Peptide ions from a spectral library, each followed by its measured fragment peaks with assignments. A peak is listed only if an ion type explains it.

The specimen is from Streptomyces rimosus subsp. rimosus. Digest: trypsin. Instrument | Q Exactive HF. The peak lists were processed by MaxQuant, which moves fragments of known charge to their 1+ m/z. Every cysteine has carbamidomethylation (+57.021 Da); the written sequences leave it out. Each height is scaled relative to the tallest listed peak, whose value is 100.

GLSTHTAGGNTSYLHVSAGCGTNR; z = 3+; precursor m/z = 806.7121
171.11/6.1 b2
175.12/11.3 y1
209.14/4.8 int HV-CO
237.14/6.6 int HV
239.11/7.6 int TH
240.14/3.2 b3-H2O
251.15/2.9 int LH
310.15/3.6 int HTA
447.23/2.5 y4
468.26/8.4 a5
478.25/4.3 b5-H2O
496.25/3.0 b5
529.74/9.8 y10++
579.29/3.8 b6-H2O
586.29/3.1 y11++
597.31/7.8 b6
664.29/11.4 y6
668.34/3.2 b7
735.33/15.3 y7
749.36/12.6 b15++
822.35/100.0 y8
903.42/3.6 y9-H2O
921.42/58.4 y9
1021.95/2.3 y20-NH3++
1058.48/51.0 y10
1066.50/5.4 b12-H2O
1171.56/9.4 y11
1229.58/7.1 b13-H2O
1247.59/6.2 b13
1360.66/15.3 b14
1821.86/15.9 y18
1922.88/30.8 y19
2041.94/3.8 y20-H2O
2059.96/7.1 y20
Match confidence: 99%

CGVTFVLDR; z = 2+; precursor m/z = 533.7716
74.06/10.6 immonium T
86.10/100.0 immonium L/I
112.09/6.6 immonium R-NH3
120.08/22.1 immonium F
133.04/27.1 a1
158.09/9.0 y1-NH3
175.12/77.9 y1
190.07/11.4 a2
201.12/6.8 int VT
218.06/66.0 b2
249.12/5.5 int TF
273.12/5.9 y2-NH3
289.14/22.8 a3
317.13/39.0 b3
386.20/6.9 y3-NH3
403.23/13.1 y3
502.30/21.4 y4
649.37/35.2 y5
750.42/94.6 y6
849.49/19.2 y7
906.51/18.4 y8
Match confidence: 99%

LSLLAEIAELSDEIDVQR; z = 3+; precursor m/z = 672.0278
157.13/4.0 int LA-CO
173.09/3.9 int AE-CO
173.13/9.9 a2
175.12/20.1 y1
183.11/4.1 b2-H2O
185.13/10.2 int LA
199.18/4.1 int LL-CO
201.09/21.4 int AE
201.12/15.8 b2
203.07/8.1 int SD
215.14/8.5 int EI-CO
217.08/3.3 int DE-CO
225.12/3.5 int EI-H2O
227.18/4.0 int LL
243.13/5.1 int EI
245.08/7.4 int DE
286.15/8.2 y2-NH3
296.20/26.9 b3-H2O
303.18/14.8 y2
314.17/26.5 int LAE
314.21/13.7 b3
332.11/8.6 int SDE
385.21/3.9 int AEIA
385.25/4.4 int SLLA
402.25/45.8 y3
427.26/8.8 int LLAE
445.20/3.6 int ELSD
480.32/3.5 b5-H2O
500.25/4.3 y4-NH3
517.27/70.1 y4
609.36/18.8 b6-H2O
627.37/22.8 b6
630.36/52.1 y5
722.45/4.2 b7-H2O
740.46/9.8 b7
759.40/47.5 y6
793.49/3.1 b8-H2O
811.50/7.3 b8
874.43/59.1 y7
922.53/4.0 b9-H2O
940.54/8.4 b9
943.45/12.0 y8-H2O
961.46/100.0 y8
1056.53/5.3 y9-H2O
1074.55/27.0 y9
1185.58/6.4 y10-H2O
1203.59/13.0 y10
1256.62/4.6 y11-H2O
1274.63/13.9 y11
Match confidence: 98%

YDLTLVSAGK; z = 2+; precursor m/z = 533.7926
74.06/4.9 immonium T
84.08/5.9 immonium K-NH3
86.10/67.8 immonium L/I
129.10/10.1 y1-H2O
130.09/3.5 y1-NH3
136.08/100.0 immonium Y
147.11/7.4 y1
185.17/2.1 int LV-CO
186.12/3.7 y2-H2O
187.11/2.8 y2-NH3
187.14/6.9 int LT-CO
197.13/3.7 int LT-H2O
201.12/3.6 int DL-CO
204.13/12.9 y2
213.16/2.6 int LV
215.14/10.5 int LT
229.12/2.0 int DL
251.10/28.0 a2
275.17/12.4 y3
279.10/37.7 b2
312.16/4.1 int DLT-H2O
314.21/1.9 int TLV
330.17/3.6 int DLT
362.20/32.9 y4
392.18/2.6 b3
401.24/1.9 int TLVS
443.26/3.4 y5-H2O
461.27/20.3 y5
475.22/3.9 b4-H2O
574.36/19.7 y6
675.41/26.8 y7
788.49/19.7 y8
885.51/2.9 y9-H2O
903.52/13.0 y9
Match confidence: 99%